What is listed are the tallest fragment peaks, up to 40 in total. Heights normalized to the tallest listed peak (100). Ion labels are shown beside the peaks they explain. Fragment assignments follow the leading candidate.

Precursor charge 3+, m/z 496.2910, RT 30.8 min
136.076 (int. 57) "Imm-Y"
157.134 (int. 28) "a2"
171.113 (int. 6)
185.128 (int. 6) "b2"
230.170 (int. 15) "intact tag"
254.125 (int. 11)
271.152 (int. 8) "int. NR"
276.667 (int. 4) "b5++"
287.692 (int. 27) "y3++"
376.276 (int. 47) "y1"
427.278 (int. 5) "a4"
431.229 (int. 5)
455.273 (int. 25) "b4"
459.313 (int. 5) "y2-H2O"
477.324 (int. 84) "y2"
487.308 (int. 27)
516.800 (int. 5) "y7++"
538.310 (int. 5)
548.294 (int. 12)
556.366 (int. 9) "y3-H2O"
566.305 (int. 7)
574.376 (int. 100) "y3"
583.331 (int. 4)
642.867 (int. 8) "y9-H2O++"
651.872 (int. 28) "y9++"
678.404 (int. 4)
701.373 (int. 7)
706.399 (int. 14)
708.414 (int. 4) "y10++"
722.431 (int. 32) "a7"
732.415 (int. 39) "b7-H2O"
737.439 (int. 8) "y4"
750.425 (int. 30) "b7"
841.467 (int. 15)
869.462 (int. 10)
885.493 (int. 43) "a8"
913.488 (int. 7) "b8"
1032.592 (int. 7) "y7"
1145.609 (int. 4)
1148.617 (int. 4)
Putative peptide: ALNRPPTYPTK(tmt) (0.99)
Modified residues: a TMT 6/10/11-plex tag on K11
Molecular formula: C65[13C]4H112N17[15N]O18
Calculated mass: 1485.8507 Da
Mass error: +0.3 ppm
Matched intensity: 83%
Cleavages seen: 8 of 10
Protein: Eukaryotic translation initiation factor 5 (Eif5, P59325)
Location: 45-55
Observed mass: 1485.851 Da
Order not shown by the fragments: N3-R4, P6-T7

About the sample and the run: The biological material was derived from Mus musculus. The sample: run type: fraction series; material: liver; genotype: Hlcs floxed; time: 24 h fasted; tmt mix: eGFP-injected control and iCre-injected Hlcs liver knockout; fraction: 17. The peptides result from digestion with trypsin. Acquisition details: instrument Orbitrap Fusion Lumos, fragmentation HCD.